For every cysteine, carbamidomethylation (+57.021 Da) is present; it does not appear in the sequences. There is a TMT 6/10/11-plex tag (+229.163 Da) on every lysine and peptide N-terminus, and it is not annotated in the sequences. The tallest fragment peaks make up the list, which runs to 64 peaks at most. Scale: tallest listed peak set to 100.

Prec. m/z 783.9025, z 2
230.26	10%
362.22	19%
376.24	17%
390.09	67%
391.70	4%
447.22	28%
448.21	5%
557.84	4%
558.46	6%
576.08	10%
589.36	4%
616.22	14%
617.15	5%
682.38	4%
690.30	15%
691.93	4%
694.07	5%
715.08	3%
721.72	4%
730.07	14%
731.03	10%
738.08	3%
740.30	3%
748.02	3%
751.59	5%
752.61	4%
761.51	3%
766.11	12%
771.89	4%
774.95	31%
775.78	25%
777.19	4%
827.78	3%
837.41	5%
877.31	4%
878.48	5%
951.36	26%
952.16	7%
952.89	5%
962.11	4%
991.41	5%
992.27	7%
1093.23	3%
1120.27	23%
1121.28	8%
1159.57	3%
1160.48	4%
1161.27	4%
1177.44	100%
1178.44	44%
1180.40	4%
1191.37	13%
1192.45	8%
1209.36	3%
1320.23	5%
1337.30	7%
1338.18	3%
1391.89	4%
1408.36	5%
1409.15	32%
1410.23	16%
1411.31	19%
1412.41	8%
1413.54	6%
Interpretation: CPENFNEAK
Match confidence: very strong
Calculated mass: 1565.7914 Da
Precursor mass error: -0.6 ppm
Assigned peaks: 362.22 is a1, 376.24 is y1, 390.09 is b1, 447.22 is y2, 448.21 is y2 isotope, 576.08 is y3, 589.36 is y8++, 616.22 is b3, 617.15 is b3 isotope, 690.30 is y4, 730.07 is b4, 774.95 is prec-H2O++, 837.41 is y5, 877.31 is b5, 951.36 is y6, 991.41 is b6, 1120.27 is b7, 1121.28 is b7 isotope, 1159.57 is y8-H2O, 1160.48 is y8-NH3, 1177.44 is y8, 1178.44 is y8 isotope, 1191.37 is b8, 1192.45 is b8 isotope

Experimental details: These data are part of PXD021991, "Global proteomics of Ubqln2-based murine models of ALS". Species listed for the study: Homo sapiens and Mus musculus. The sample: material: hippocampus; tmt channels: Ubqln2 knockout and wild type littermates mixed; method: TMT10-plex SPS-MS3, Orbitrap Fusion; fraction: 12. Protease for the digest: trypsin. Peptides were fragmented with CID. Fragment m/z values are accurate only to about 0.5.